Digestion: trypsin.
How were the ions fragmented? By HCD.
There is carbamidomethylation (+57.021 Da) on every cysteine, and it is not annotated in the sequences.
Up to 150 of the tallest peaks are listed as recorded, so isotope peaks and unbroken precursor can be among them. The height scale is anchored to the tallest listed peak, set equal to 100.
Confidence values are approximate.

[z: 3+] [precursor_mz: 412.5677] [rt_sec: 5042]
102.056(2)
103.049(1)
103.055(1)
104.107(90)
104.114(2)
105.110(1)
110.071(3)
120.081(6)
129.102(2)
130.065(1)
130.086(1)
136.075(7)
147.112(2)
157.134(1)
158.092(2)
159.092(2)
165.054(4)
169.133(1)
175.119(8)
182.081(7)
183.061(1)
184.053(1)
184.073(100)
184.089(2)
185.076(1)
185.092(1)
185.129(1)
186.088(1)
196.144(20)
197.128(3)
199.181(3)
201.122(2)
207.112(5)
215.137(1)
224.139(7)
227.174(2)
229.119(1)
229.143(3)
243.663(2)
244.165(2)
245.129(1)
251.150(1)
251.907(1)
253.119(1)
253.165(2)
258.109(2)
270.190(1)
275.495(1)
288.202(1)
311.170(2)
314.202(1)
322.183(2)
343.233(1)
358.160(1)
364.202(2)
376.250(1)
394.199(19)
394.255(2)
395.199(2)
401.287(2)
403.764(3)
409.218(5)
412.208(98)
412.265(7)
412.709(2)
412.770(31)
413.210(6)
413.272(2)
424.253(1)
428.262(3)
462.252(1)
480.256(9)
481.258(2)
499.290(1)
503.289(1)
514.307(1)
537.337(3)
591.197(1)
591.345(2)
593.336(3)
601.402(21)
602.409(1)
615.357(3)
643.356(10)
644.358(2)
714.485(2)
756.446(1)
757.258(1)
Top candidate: LRPFEIASFR
Assignment confidence: fairly confident
Next best: -
Elemental formula: C58H90N16O14
Precursor error: -0.8 ppm
Matched intensity: 10%
Measured neutral mass: 1234.681 Da
Identified fragments:
ion	m/z
y1	175.119
y2	322.183
y3	409.218
y4	480.256
y5	593.336
b2	270.190
b4	514.307
b5	643.356
b6	756.446
y1-NH3	158.092
y4-H2O	462.252
b2-NH3	253.165
a5	615.357
imm(E)	102.056
imm(F)	120.081
y4 M+1	481.258
b5 M+1	644.358